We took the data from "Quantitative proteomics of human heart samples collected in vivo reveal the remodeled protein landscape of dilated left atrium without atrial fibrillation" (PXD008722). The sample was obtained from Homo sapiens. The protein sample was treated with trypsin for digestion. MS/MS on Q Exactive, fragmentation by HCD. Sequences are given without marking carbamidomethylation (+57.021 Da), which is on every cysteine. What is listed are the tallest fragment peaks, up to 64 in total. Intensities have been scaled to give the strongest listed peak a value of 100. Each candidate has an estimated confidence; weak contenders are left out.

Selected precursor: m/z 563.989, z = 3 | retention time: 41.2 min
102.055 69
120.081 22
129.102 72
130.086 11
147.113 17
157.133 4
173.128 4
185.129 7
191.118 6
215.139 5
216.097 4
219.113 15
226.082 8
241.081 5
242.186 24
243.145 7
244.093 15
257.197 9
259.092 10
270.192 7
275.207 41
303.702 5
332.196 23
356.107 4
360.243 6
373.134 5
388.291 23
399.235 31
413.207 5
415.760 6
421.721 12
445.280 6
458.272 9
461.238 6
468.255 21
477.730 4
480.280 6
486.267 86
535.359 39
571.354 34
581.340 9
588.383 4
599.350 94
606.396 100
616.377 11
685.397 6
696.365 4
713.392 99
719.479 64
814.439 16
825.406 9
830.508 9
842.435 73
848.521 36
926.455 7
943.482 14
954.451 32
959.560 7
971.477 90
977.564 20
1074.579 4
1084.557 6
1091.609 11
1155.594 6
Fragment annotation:
ion	m/z
y1 +K	147.113
y2 +K	275.207
y3 +L	388.291
y4 +F	535.359
y5 +A	606.396
y5++	303.702
y6 +I	719.479
y6++	360.243
y7 +E	848.521
y8 +E	977.564
y9 +N	1091.609
b2 +RI	270.192
b3 +E	399.235
b4 +S	486.267
b5 +L	599.350
b6 +N	713.392
b7 +E	842.435
b7++	421.721
b8 +E	971.477
b9 +I	1084.557
b10 +A	1155.594
y1-H2O	129.102
y1-NH3	130.086
y2-H2O	257.197
y7-H2O	830.508
y7-H2O++	415.760
y8-H2O	959.560
y8-H2O++	480.280
y9-NH3	1074.579
b3-H2O++	191.118
b4-H2O	468.255
b5-H2O	581.340
b6-NH3	696.365
b7-NH3	825.406
b7-NH3++	413.207
b8-NH3	954.451
b8-NH3++	477.730
a4	458.272
a5	571.354
a6	685.397
a7	814.439
a8	943.482
int. IA-CO	157.133
int. IA	185.129
int. NE-CO	216.097
int. AF	219.113
int. NE-H2O	226.082
int. EE-H2O	241.081
int. LK	242.186
int. NE	244.093
int. EE	259.092
int. IAF	332.196
int. NEE	373.134
int. IAFL	445.280
int. EIAF	461.238
Imm-E	102.055
Imm-F	120.081
Best match: RIESLNEEIAFLKK (prob. 0.99)
Mods: none; Explained intensity: 97%; Backbone bonds with an ion: 12 of 13; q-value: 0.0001; From protein: Desmin (DES, P17661); Species: Homo sapiens; Order taken from the database: R1-I2